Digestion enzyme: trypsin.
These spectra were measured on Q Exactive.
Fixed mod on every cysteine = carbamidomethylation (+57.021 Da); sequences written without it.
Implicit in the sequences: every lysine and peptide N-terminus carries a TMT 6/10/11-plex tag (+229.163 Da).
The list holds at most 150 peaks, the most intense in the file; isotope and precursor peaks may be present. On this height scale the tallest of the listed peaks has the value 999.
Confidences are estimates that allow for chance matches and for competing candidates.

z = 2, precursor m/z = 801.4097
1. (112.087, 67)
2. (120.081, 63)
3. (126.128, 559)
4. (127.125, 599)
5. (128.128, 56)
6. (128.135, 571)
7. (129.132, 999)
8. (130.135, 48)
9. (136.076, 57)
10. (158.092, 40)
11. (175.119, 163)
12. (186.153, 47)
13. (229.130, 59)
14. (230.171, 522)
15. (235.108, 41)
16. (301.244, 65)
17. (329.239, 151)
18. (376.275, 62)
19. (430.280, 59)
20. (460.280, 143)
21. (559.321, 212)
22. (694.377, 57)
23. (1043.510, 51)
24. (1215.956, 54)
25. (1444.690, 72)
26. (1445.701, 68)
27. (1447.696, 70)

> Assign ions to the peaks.
112.087 -> Imm-R-NH3; 120.081 -> Imm-F; 126.128 -> tag reporter; 127.125 -> tag reporter; 128.128 -> tag reporter; 128.135 -> tag reporter; 129.132 -> tag reporter; 130.135 -> tag reporter; 136.076 -> Imm-Y; 158.092 -> y1-NH3; 175.119 -> y1; 229.130 -> y2-NH3; 230.171 -> tag ion; 235.108 -> int(YA); 301.244 -> a1; 329.239 -> b1; 430.280 -> y4; 460.280 -> b2; 559.321 -> y5; 694.377 -> b4; 1043.510 -> b7

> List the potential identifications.
* VMYASFDELAAR (very strong, 99%)

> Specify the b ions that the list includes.
b1, b2, b4 and b7.

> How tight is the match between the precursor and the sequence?
We calculate m/z 801.4134, so the error is -4.6 ppm.

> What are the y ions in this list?
y1, y4 and y5.